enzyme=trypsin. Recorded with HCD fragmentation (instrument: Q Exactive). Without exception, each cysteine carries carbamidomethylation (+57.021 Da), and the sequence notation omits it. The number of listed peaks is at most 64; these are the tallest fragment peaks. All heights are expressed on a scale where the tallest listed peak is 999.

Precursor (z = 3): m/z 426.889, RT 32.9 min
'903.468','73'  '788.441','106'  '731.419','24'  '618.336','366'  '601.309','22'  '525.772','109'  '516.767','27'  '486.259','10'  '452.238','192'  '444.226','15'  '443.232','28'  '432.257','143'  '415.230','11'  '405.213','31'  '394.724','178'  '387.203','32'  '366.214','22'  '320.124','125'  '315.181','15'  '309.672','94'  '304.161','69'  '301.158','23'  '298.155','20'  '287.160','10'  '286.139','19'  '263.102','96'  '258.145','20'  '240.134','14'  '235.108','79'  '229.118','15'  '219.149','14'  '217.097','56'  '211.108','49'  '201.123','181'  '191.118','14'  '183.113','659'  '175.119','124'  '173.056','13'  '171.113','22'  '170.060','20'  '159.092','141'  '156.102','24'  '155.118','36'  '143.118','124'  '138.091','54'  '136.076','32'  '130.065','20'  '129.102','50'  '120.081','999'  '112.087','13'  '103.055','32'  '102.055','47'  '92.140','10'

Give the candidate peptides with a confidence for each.
EVFDGIWKER
Posterior probability: 0.99

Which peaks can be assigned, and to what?
- y1, 175.119
- y2, 304.161
- y3, 432.257
- y4, 618.336
- y4++, 309.672
- y5, 731.419
- y5++, 366.214
- y6, 788.441
- y6++, 394.724
- y7, 903.468
- y7++, 452.238
- y8++, 525.772
- b2, 229.118
- y3-NH3, 415.230
- y4-NH3, 601.309
- y4-NH3++, 301.158
- y7-H2O++, 443.232
- y8-H2O++, 516.767
- b2-H2O, 211.108
- a1, 102.055
- a2, 201.123
- GI-CO internal, 143.118
- GI internal, 171.113
- DG internal, 173.056
- FD-CO internal, 235.108
- KE-H2O internal, 240.134
- KE internal, 258.145
- FD internal, 263.102
- DGI internal, 286.139
- WK internal, 315.181
- FDG internal, 320.124
- WKE internal, 444.226
- imm. R-NH3, 112.087
- imm. F, 120.081
- imm. W, 159.092